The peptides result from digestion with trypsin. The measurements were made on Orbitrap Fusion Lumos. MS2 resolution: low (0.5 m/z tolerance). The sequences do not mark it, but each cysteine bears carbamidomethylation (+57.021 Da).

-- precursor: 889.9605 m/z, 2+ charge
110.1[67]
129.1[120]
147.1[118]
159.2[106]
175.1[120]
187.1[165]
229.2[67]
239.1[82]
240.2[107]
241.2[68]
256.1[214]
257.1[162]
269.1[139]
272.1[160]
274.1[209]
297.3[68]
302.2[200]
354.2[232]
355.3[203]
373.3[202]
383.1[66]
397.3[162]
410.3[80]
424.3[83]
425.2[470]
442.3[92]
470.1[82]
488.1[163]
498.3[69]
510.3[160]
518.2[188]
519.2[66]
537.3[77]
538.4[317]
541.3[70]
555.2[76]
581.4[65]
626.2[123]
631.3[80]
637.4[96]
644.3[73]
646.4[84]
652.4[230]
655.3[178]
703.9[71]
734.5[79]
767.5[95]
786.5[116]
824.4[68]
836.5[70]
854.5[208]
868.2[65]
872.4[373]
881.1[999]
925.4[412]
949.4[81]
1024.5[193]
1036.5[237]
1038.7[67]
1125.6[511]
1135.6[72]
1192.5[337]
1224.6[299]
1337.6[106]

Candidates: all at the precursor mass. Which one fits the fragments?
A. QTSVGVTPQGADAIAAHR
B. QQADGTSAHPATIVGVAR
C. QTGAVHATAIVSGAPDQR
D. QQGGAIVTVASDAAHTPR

Option D: QQGGAIVTVASDAAHTPR. Looking at matched b and y ions, we get 4 for A, 5 for B, 1 for C and 17 for D.

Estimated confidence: secure, 99%
Ions assigned: 110.1 (imm(H)), 175.1 (y1), 229.2 (a2), 239.1 (b2-H2O), 240.2 (b2-NH3), 257.1 (b2), 272.1 (y2), 297.3 (b3-NH3), 354.2 (b4-NH3), 373.3 (y3), 424.3 (b5-H2O), 425.2 (b5-NH3), 442.3 (b5), 510.3 (y4), 537.3 (b6-H2O), 538.4 (b6-NH3), 555.2 (b6), 581.4 (y5), 637.4 (b7-NH3), 652.4 (y6), 703.9 (b15 2+), 767.5 (y7), 854.5 (b9 or y8), 881.1 (precursor-H2O 2+), 925.4 (y9), 1024.5 (y10), 1125.6 (y11), 1224.6 (y12), 1337.6 (y13)